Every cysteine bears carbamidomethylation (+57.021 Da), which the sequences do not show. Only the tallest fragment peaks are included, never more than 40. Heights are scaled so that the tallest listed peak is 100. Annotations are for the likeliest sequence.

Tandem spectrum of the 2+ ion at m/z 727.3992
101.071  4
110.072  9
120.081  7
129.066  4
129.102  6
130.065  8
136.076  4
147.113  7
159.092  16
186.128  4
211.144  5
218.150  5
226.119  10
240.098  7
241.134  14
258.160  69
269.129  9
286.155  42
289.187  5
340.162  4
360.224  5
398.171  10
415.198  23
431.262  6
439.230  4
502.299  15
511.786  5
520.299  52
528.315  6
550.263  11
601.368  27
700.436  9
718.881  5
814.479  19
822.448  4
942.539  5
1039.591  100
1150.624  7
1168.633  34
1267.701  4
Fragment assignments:
mz,ion
1039.591,y11
258.160,a2
520.299,y11++
286.155,b2
1168.633,y12
601.368,y7
415.198,b3
814.479,y9
159.092,imm. W
502.299,y6
226.119,internal-PQ
700.436,y8
147.113,y1
1150.624,y12-H2O
431.262,y5
129.102,y1-H2O
511.786,y11-NH3++
218.150,y2
289.187,y3
360.224,y4
942.539,y10
718.881,precursor-NH3++
1267.701,y13
101.071,imm. Q
439.230,internal-PQNV
340.162,internal-PQN
Shortlist:
1. WVEPQNVVAAAAAK (99%)
PTMs: none
Theoretical neutral mass: 1452.7725 Da
Bonds covered: 13 of 13
Protein: Melanoma-associated antigen D4 (MAGED4, Q96JG8)
Species: Homo sapiens
Neutral mass: 1452.784 Da

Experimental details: The sample was obtained from Homo sapiens. Sample details: strain: U2OS; material: cells; method: Q Exactive HF. The digestion used trypsin. Fragmentation used: HCD.